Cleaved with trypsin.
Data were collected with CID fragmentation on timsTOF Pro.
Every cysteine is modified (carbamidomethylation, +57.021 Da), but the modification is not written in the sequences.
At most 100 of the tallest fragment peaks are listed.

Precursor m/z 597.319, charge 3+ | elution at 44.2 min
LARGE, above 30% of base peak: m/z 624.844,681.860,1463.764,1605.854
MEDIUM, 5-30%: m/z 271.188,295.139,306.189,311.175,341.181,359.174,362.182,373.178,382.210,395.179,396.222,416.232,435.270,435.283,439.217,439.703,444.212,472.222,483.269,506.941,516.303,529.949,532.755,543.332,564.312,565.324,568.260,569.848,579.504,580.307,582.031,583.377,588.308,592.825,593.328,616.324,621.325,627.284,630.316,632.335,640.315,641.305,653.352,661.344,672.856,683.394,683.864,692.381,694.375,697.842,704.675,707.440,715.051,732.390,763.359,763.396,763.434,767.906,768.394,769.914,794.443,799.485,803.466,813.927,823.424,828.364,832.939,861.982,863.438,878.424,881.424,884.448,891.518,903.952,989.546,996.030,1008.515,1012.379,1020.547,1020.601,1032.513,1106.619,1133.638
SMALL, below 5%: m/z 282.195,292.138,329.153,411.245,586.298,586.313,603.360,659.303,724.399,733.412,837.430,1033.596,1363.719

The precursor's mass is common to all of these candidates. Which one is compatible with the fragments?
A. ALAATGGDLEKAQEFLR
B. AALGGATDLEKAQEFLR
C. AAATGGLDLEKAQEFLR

Which one? A, ALAATGGDLEKAQEFLR.

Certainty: 99%
Assigned peaks:
382.210: y6(2+)
435.270: y3
564.312: y4
616.324: y10-17(2+)
624.844: y10(2+)
653.352: y11(2+)
672.856: y12-18(2+)
681.860: y12(2+)
692.381: y5
732.390: y13(2+)
763.396: y6
767.906: y14(2+)
881.424: b10-18
891.518: y7
1020.547: y8
1133.638: y9
1463.764: y13
1605.854: y15